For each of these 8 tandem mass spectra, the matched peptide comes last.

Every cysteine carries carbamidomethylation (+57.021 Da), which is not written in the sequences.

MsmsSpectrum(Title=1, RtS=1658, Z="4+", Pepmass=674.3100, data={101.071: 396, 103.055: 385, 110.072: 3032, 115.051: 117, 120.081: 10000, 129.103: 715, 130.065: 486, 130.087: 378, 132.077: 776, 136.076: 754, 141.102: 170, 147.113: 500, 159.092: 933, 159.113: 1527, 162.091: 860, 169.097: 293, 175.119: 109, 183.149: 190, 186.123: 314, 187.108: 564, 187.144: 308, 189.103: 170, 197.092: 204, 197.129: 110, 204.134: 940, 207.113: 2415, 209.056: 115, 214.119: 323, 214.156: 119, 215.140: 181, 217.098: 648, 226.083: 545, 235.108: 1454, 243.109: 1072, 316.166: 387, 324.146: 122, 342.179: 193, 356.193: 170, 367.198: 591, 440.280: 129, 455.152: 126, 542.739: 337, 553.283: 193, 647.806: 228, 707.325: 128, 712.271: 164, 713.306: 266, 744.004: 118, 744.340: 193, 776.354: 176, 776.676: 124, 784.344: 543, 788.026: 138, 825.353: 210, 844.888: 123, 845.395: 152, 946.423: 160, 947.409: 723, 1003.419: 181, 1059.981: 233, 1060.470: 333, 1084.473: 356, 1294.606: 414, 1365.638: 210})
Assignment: FSVNQLDSDHWAPIHYACWYGK - 99%
Formula: C125H168N32O34S
Peak assignments: immonium Q = 101.071, immonium H = 110.072, immonium F = 120.081, y1-H2O = 129.103, y1-NH3 = 130.087, immonium Y = 136.076, AP-CO internal = 141.102, y1 = 147.113, immonium W = 159.092, AP internal = 169.097, y2-H2O = 186.123, y2-NH3 = 187.108, y2 = 204.134, a2 = 207.113, VN internal = 214.119, b2-H2O = 217.098, b2 = 235.108, NQ internal = 243.109, b3-H2O = 316.166, HW internal = 324.146, VNQ internal = 342.179, NQL internal = 356.193, y3 = 367.198, DSDH internal = 455.152, y8++ = 542.739, y4 = 553.283, y10++ = 647.806, y5 = 713.306, y12++ = 776.354, b19+++ = 776.676, y6 = 784.344, y13++ = 844.888, y13++ isotope = 845.395, y7 = 947.409, y17++ = 1059.981, y8 = 1084.473, y10 = 1294.606, y11 = 1365.638

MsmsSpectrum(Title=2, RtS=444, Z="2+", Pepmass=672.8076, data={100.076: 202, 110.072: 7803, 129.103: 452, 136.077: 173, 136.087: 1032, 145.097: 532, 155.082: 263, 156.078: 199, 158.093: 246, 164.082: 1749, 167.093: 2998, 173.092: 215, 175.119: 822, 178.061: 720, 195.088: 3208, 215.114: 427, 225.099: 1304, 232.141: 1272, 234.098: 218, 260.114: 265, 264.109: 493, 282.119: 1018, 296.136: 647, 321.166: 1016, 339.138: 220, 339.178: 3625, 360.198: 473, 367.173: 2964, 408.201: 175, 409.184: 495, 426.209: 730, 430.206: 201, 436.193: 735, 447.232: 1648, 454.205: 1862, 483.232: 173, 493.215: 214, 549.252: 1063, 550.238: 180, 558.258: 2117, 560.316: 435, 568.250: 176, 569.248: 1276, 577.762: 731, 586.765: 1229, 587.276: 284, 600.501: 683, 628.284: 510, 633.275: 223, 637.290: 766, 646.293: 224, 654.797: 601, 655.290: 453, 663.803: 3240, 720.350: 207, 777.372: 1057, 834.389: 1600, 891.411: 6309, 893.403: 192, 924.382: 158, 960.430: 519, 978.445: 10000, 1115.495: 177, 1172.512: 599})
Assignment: ATGHSGGGCISQGR - 99%
Formula: C51H85N21O20S
Peak assignments: immonium H = 110.072, a2 = 145.097, b2-H2O = 155.082, y1-NH3 = 158.093, GH-CO internal = 167.093, b2 = 173.092, y1 = 175.119, GH internal = 195.088, y2-NH3 = 215.114, HS internal = 225.099, y2 = 232.141, GHS-H2O internal = 264.109, GHS internal = 282.119, TGH internal = 296.136, a4 = 339.178, y3 = 360.198, b4 = 367.173, y8-NH3++ = 409.184, a5 = 426.209, y4-NH3 = 430.206, b5-H2O = 436.193, y4 = 447.232, b5 = 454.205, b11++ = 493.215, y11-H2O++ = 549.252, b7-H2O = 550.238, y11++ = 558.258, y5 = 560.316, b7 = 568.250, y12-H2O++ = 577.762, y12++ = 586.765, y13-H2O++ = 628.284, y13++ = 637.290, precursor-H2O++ = 663.803, y6 = 720.350, y7 = 777.372, y8 = 834.389, y9 = 891.411, y10-H2O = 960.430, y10 = 978.445, y11 = 1115.495, y12 = 1172.512

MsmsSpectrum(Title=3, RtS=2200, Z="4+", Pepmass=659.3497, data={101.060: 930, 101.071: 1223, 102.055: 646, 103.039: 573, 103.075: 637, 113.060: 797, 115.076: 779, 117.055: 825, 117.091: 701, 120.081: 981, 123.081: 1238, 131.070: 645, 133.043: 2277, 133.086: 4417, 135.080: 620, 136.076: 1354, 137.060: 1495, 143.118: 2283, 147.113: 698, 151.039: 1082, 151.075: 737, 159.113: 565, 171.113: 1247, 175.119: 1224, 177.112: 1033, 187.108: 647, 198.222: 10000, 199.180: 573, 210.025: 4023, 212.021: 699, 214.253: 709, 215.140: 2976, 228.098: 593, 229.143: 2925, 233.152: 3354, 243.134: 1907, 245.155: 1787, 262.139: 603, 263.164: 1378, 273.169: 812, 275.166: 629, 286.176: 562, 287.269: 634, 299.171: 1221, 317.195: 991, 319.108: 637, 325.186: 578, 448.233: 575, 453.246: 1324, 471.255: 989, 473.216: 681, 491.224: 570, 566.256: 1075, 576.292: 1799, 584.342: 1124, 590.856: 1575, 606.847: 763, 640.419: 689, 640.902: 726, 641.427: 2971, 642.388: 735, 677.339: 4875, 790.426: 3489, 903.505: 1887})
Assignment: AVQTAILGGAM[Oxidation]SVVSACVLLTQCLR - 90%
Formula: C111H196N32O35S3
Peak assignments: immonium Q = 101.071, immonium C(cam) = 133.043, a2 = 143.118, b2 = 171.113, y1 = 175.119, TAI internal = 286.176, b3 = 299.171, SAC internal = 319.108, y3 = 448.233, b5-H2O = 453.246, b5 = 471.255, y4 = 576.292, b6 = 584.342, y5 = 677.339, y6 = 790.426, y7 = 903.505

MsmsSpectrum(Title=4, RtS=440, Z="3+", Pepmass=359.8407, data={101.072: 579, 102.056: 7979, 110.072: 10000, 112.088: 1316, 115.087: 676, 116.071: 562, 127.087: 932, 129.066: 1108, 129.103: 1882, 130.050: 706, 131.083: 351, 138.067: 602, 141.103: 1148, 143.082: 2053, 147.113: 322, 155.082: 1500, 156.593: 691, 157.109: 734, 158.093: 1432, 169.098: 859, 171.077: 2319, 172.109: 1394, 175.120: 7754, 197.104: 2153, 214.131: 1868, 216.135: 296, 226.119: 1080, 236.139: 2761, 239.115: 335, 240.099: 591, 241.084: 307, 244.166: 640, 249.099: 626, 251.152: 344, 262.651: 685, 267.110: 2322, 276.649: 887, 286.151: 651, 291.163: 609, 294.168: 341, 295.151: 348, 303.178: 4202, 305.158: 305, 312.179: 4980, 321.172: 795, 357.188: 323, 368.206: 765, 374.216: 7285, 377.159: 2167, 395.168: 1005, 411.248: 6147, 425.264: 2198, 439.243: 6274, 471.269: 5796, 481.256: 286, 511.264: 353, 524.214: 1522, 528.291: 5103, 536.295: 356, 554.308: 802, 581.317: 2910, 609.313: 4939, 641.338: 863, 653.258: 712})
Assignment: HEQEELHR - 99%
Formula: C44H68N16O16
Peak assignments: immonium Q = 101.072, immonium E = 102.056, immonium H = 110.072, immonium R-NH3 = 112.088, y2++ = 156.593, y1-H2O = 157.109, y1-NH3 = 158.093, y1 = 175.120, a2 = 239.115, b2-H2O = 249.099, b2 = 267.110, y2-H2O = 294.168, y2-NH3 = 295.151, y2 = 312.179, b3-H2O = 377.159, b3 = 395.168, y3 = 425.264, b4 = 524.214, y4-H2O = 536.295, y4 = 554.308, b5 = 653.258

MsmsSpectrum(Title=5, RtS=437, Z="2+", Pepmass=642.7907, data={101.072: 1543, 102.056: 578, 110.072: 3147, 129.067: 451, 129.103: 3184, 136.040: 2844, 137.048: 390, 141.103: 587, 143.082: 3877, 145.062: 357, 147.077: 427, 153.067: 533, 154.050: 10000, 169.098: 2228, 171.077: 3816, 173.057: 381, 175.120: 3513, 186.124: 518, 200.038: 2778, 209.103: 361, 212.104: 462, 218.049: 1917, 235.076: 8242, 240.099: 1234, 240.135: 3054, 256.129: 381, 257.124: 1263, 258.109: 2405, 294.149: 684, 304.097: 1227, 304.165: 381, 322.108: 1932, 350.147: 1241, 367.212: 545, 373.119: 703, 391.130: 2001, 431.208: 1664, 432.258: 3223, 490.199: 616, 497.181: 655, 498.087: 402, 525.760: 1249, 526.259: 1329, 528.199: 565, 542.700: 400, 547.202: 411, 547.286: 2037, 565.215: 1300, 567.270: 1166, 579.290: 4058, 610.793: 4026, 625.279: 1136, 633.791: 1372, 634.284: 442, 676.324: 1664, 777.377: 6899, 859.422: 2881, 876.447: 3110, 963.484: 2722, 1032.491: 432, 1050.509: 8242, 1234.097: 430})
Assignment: SM[Oxidation]SSVTEDKER - 99%
Formula: C49H85N15O23S
Peak assignments: immonium E = 102.056, b2-CH4SO = 171.077, y1 = 175.120, b2 = 235.076, b3-CH4SO = 258.109, b3-H2O = 304.097, y2 = 304.165, b3 = 322.108, b4-H2O = 391.130, y3 = 432.258, b5-H2O = 490.199, y9++ = 525.760, y9++ isotope = 526.259, y4 = 547.286, precursor-CH4SO++ = 610.793, precursor-H2O++ = 633.791, precursor-NH3++ = 634.284, y5 = 676.324, y6 = 777.377, y7-NH3 = 859.422, y7 = 876.447, y8 = 963.484, y9 = 1050.509

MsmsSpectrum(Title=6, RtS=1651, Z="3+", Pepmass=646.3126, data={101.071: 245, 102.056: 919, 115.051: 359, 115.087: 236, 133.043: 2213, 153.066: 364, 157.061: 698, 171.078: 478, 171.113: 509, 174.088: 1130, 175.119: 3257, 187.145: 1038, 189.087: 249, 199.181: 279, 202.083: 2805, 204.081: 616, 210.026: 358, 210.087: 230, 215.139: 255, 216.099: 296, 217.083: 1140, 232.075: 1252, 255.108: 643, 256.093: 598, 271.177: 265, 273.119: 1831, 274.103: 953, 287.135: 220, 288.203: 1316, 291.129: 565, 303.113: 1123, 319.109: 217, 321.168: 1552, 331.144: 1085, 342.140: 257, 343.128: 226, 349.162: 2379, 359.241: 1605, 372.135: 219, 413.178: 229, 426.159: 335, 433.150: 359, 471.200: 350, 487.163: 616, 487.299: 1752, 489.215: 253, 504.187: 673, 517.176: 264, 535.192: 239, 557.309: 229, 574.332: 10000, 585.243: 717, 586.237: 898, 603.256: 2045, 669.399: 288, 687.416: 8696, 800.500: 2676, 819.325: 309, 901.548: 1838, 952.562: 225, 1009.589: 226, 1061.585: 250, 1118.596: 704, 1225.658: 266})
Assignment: NSACAVSEGCTLLSQALR - 99%
Formula: C77H133N25O29S2
Peak assignments: immonium Q = 101.071, immonium E = 102.056, immonium C(cam) = 133.043, AV internal = 171.113, a2 = 174.088, y1 = 175.119, TL-CO internal = 187.145, SE-CO internal = 189.087, b2 = 202.083, AC-CO internal = 204.081, TL internal = 215.139, SQ internal = 216.099, SE internal = 217.083, AC internal = 232.075, b3-H2O = 255.108, b3-NH3 = 256.093, y2-NH3 = 271.177, b3 = 273.119, SEG internal = 274.103, SQA internal = 287.135, y2 = 288.203, ACA internal = 303.113, SAC internal = 319.109, CAV internal = 331.144, y3 = 359.241, b4 = 433.150, b5-NH3 = 487.163, y4 = 487.299, b5 = 504.187, y5-NH3 = 557.309, y5 = 574.332, b6-H2O = 585.243, b6 = 603.256, y6-H2O = 669.399, y6 = 687.416, y7 = 800.500, b8 = 819.325, y8 = 901.548, y9 = 1061.585, y10 = 1118.596

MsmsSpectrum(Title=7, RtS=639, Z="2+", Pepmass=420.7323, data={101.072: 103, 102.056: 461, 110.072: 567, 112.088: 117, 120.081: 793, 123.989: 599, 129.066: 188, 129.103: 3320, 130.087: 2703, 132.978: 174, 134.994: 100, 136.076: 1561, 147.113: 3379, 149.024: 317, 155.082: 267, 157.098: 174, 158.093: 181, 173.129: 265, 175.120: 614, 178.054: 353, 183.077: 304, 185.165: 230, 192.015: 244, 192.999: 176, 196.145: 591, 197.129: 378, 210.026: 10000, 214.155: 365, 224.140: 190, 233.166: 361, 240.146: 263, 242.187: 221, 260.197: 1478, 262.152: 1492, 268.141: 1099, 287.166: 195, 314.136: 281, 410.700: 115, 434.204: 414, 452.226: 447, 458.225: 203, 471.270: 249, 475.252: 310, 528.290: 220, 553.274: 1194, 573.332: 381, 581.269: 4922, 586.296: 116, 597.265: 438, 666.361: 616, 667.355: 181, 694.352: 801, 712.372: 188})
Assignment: [Gln->pyro-Glu]-QRPSEIK - 98%
Formula: C36H61N11O12
Peak assignments: immonium Q = 101.072, immonium E = 102.056, immonium R-NH3 = 112.088, y1-H2O = 129.103, y1-NH3 = 130.087, y1 = 147.113, a2 = 240.146, y2-H2O = 242.187, y2 = 260.197, b2 = 268.141, y5++ = 287.166, PSE internal = 314.136, b4 = 452.226, a5 = 553.274, b5 = 581.269, a6 = 666.361, b6 = 694.352

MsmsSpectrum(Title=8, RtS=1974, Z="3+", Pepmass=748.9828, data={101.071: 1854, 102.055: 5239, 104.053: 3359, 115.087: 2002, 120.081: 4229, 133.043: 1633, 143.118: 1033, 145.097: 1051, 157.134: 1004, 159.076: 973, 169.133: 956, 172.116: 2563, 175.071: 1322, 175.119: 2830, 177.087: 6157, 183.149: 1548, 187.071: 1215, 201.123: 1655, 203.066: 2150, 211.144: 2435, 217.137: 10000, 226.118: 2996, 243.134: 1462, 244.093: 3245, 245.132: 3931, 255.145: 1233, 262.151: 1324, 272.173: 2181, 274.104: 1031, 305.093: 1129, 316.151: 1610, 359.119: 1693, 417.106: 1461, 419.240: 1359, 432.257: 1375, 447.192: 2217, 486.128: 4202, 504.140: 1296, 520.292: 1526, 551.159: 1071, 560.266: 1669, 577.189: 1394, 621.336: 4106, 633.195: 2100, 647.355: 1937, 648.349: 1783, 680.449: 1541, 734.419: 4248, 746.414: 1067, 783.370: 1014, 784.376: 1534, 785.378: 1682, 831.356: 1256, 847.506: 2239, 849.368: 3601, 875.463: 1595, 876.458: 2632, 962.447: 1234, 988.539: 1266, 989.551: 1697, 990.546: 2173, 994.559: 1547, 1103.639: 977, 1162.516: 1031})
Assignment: MISDISSDIEALGCSMDQDSA - 90%
Formula: C88H145N23O39S3
Peak assignments: immonium Q = 101.071, immonium E = 102.055, immonium M = 104.053, immonium C(cam) = 133.043, y2-H2O = 159.076, y2 = 177.087, a2 = 217.137, b2 = 245.132, y3-H2O = 274.104, GCS internal = 305.093, ISD internal = 316.151, DQD internal = 359.119, b4 = 447.192, b5 = 560.266, b8-H2O = 831.356, b8 = 849.368, b9 = 962.447, b11 = 1162.516

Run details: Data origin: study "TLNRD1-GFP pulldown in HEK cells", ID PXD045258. Species sampled: Homo sapiens. Sample conditions: strain: HEK293T; material: cell lysate; genotype: transient expression of GFP-TLNRD1; treatment: GFP-TLNRD1 bait; medium: DMEM with 10% fetal bovine serum; extract: GFP-Trap pulldown. Proteins were digested with trypsin. Spectra from Orbitrap Fusion Lumos, fragmentation method HCD.